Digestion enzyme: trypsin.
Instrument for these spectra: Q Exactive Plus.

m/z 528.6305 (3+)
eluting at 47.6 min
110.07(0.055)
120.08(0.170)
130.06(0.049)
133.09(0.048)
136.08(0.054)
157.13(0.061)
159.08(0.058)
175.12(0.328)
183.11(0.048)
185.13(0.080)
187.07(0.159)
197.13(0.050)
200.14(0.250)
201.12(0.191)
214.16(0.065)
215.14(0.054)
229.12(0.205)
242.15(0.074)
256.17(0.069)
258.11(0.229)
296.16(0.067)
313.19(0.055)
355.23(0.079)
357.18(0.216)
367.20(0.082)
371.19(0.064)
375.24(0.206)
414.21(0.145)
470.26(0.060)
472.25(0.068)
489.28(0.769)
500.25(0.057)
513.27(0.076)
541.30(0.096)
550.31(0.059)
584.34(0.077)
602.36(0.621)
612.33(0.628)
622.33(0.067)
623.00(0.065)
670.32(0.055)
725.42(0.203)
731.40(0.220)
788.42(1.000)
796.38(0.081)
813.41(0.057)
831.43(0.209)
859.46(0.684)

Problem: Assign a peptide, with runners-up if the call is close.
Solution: VEQIAAIAGELNSLR
Est. probability: 0.99

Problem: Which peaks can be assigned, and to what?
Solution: 157.13: int(IA-CO); 159.08: int(GE-CO); 175.12: y1; 185.13: int(IA); 187.07: int(GE); 201.12: a2; 214.16: int(QI-CO); 229.12: b2; 242.15: int(QI); 256.17: int(IAA); 258.11: int(EQ); 313.19: int(QIA); 357.18: b3; 371.19: int(EQI); 375.24: y3; 470.26: b4; 472.25: y4-NH3; 489.28: y4; 541.30: b5; 584.34: a6; 602.36: y5; 612.33: b6; 725.42: b7; 731.40: y6; 788.42: y7; 859.46: y8